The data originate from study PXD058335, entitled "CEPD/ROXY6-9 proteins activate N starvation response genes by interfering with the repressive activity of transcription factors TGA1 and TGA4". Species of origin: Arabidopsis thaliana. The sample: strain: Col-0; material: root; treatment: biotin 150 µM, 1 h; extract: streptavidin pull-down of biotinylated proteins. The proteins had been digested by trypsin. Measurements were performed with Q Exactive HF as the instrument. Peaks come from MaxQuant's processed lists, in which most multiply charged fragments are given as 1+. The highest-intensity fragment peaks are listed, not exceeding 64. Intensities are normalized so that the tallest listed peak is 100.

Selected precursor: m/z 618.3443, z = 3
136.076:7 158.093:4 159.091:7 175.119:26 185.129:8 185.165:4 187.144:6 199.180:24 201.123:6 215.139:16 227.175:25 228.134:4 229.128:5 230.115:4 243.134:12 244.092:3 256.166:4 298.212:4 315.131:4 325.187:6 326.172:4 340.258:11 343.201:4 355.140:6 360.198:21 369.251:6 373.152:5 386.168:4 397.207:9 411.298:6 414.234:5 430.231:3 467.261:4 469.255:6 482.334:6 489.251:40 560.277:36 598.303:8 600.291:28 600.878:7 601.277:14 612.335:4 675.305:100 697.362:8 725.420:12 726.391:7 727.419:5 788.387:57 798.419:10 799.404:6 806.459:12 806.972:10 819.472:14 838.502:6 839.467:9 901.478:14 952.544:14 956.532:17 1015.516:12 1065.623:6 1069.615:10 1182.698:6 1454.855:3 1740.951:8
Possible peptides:
1. LLLAAGADLNLLDAEGQR [99%]
Matched intensity: 55%; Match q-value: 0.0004
Labelled peaks: 158.093: y1-NH3, 175.119: y1, 185.129: int(LA), 199.180: a2, 227.175: b2, 228.134: int(LN), 244.092: int(GAD), 256.166: int(LAA), 298.212: int(LLA), 315.131: int(EGQ), 340.258: b3, 360.198: y3, 369.251: int(LLAA), 386.168: int(AEGQ), 411.298: b4, 482.334: b5, 560.277: y5, 612.335: parent-H2O^3, 675.305: y6, 725.420: b8, 788.387: y7, 838.502: b9, 901.478: y8, 952.544: b10, 1015.516: y9, 1065.623: b11